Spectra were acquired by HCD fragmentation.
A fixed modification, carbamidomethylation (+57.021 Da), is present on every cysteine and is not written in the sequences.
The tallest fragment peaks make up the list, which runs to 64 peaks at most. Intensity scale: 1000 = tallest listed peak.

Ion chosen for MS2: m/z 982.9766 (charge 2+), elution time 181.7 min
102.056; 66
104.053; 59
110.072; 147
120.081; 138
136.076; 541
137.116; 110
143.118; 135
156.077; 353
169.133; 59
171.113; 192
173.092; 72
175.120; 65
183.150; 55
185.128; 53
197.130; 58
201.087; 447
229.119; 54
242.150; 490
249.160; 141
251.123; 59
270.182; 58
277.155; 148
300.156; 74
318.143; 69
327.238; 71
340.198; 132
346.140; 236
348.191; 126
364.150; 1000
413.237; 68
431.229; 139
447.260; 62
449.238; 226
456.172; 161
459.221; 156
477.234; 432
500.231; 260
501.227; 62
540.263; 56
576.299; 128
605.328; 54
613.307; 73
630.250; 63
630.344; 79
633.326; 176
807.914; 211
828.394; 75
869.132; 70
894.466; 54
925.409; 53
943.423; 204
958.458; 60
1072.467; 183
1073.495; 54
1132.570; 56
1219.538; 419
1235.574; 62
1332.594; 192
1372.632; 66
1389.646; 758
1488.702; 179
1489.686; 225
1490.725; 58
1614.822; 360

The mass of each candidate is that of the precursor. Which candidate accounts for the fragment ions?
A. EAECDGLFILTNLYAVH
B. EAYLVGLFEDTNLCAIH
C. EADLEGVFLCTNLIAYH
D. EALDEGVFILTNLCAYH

B, namely EAYLVGLFEDTNLCAIH. The b and y ion matches total 2 for A, 15 for B, 3 for C and 2 for D.

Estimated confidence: 99%
Fragment ions: 364.150 -> b3; 1389.646 -> y12; 136.076 -> Y immonium; 201.087 -> b2; 477.234 -> b4; 1219.538 -> y10; 156.077 -> y1; 500.231 -> y4; 346.140 -> b3-18; 449.238 -> a4; 943.423 -> y8; 171.113 -> int(GL); 1072.467 -> y9; 1488.702 -> y13; 633.326 -> b6; 459.221 -> b4-18; 277.155 -> int(YL); 110.072 -> H immonium; 249.160 -> int(YL-28); 120.081 -> F immonium; 143.118 -> int(GL-28); 340.198 -> y3; 576.299 -> b5; 348.191 -> int(AYL); 828.394 -> y7; 613.307 -> y5; 173.092 -> a2; 1372.632 -> y12-17; 102.056 -> a1; 447.260 -> int(AYLV); 270.182 -> int(LVG); 605.328 -> a6; 185.128 -> int(AI); 925.409 -> y8-18